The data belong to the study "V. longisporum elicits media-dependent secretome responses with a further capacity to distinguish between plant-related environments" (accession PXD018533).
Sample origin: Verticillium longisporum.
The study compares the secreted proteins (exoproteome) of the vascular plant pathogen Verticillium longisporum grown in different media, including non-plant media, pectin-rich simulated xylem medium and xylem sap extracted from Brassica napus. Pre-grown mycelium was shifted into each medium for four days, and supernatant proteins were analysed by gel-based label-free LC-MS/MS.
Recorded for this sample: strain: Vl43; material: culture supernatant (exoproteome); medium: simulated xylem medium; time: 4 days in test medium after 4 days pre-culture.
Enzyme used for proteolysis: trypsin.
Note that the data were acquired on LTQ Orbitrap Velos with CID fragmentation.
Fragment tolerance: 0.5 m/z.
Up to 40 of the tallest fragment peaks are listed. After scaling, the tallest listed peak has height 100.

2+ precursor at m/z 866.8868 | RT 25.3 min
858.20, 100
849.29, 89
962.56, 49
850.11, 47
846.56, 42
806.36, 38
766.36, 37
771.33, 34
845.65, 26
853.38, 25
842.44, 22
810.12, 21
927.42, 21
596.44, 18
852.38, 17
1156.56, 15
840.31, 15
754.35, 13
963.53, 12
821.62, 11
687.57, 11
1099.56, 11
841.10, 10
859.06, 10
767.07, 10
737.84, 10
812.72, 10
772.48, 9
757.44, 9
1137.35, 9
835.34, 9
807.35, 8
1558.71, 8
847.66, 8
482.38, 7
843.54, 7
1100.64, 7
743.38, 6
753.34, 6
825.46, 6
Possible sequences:
1. NSGTGC[+57.0215]GHVGPINC[+57.0215]FR: 99%
Elemental formula: C70H109N25O23S2
Bonds covered: 11 of 15
Order not shown by the fragments: G5-C6, V9-G10, P11-I12, C14-F15
Peak labels: 482.38 y3 +C[+57.0215]FR, 596.44 y4 +N, 806.36 y6 +PI, 962.56 y8 +VG, 1099.56 y9 +H, 1156.56 y10 +G, 687.57 y12^2 +GC[+57.0215], 737.84 y13^2 +T, 766.36 y14^2 +G, 810.12 y15^2 +S, 771.33 b8, 927.42 b10 +VG, 1558.71 b15, 757.44 y14-18^2, 753.34 b8-18, 754.35 b8-17, 852.38 b9-18, 853.38 b9-17, 743.38 a8, 842.44 a9, 858.20 precursor-18^2, 772.48 b8 13C, 807.35 y6 13C, 963.53 y8 13C, 1100.64 y9 13C